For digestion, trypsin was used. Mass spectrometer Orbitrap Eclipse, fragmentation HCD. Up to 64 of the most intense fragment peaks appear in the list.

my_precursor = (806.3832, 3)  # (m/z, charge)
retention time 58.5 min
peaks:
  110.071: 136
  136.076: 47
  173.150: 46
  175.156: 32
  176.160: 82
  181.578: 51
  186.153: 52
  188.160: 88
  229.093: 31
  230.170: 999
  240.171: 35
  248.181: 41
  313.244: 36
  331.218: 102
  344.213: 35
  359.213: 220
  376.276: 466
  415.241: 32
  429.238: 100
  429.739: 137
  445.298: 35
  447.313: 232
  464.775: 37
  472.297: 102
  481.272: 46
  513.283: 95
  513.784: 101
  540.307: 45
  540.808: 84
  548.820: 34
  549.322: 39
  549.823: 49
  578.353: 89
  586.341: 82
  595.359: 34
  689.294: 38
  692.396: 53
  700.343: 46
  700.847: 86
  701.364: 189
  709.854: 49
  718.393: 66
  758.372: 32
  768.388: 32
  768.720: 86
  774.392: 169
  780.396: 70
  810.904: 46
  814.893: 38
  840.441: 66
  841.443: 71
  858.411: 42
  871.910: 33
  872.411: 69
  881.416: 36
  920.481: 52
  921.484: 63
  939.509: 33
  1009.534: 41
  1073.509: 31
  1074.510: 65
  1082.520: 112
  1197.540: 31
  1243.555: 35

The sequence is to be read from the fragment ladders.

Neutral mass 2416.128 Da (precursor m/z 806.3832, 3+).

y fragments, read from the C-terminus, starting with one water and one proton (19.018):
y1 376.276: +357.258 = K(+229.16)
y2 447.313: +71.037 = A
y3 578.353: +131.040 = M
y4 692.396: +114.043 = N
y6 920.481: +228.085 = perhaps M + P, or N + N (order unknown)
How far from the last y ion to MH+? 1496.65 = unidentified residues

b series, reading in from the N-terminus, initial value a proton (1.007):
b1 359.213: +358.206 = E with the terminal +229.16
b2 472.297: +113.084 = L/I
b3 586.341: +114.044 = N
b4 701.364: +115.023 = D

b 701.364 plus y 920.481 differs from the neutral mass plus two protons by 796.30 = unidentified residues

From these steps alone: [TMT6plex]-ELND<796.30><228.085>NMAK[TMT6plex]. Each L may be isoleucine.

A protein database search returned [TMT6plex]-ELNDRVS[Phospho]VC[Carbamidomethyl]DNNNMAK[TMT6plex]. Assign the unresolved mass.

796.30 = RVS[Phospho]VC[Carbamidomethyl]D (calculated 796.294)
228.085 = NN (calculated 228.086)
The whole peptide comes to 2416.128 Da, against 2416.128 measured.

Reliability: confident, 99%
Explained peaks: tag ion (230.170) | y1 (376.276) | y2 (447.313) | b1 (359.213) | b4 (701.364) | b2 (472.297) | a1 (331.218) | b7-H3PO4 2+ 13C (513.784) | b5 2+ (429.238) | b7-H3PO4 2+ (513.283) | y3 (578.353) | b3 (586.341) | b5-NH3 13C (841.443) | b5-NH3 (840.441) | y4 (692.396) | y6 (920.481) | b10-H3PO4 2+ (700.343) | b6-NH3 (939.509)